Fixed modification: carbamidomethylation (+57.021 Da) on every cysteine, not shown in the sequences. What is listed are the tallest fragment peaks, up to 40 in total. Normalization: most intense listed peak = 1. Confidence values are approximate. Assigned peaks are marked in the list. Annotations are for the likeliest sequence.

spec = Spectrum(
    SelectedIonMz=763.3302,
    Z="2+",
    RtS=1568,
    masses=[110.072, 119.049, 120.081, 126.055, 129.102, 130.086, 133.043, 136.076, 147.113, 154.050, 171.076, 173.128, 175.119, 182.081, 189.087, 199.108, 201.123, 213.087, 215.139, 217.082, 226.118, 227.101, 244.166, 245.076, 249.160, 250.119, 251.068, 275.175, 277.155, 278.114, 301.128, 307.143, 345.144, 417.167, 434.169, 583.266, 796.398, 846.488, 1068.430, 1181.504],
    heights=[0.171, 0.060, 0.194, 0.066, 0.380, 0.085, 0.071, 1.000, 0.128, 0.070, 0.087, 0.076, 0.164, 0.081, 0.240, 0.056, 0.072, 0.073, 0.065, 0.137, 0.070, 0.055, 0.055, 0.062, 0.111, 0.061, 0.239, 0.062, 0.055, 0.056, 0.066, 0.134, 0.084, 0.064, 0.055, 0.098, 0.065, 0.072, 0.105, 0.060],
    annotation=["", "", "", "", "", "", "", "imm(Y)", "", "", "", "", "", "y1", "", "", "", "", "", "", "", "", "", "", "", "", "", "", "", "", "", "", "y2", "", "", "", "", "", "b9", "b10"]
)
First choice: KADQAM[Oxidation]YEDLYY
Probability: 0.60
Precursor neutral mass: 1524.646 Da

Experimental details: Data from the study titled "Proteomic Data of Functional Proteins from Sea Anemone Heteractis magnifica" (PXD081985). Recorded for this sample: organism: Heteractis magnifica; material: tentacle tissue. Digestion of the proteins employed trypsin. Spectra were recorded on Q Exactive using HCD fragmentation.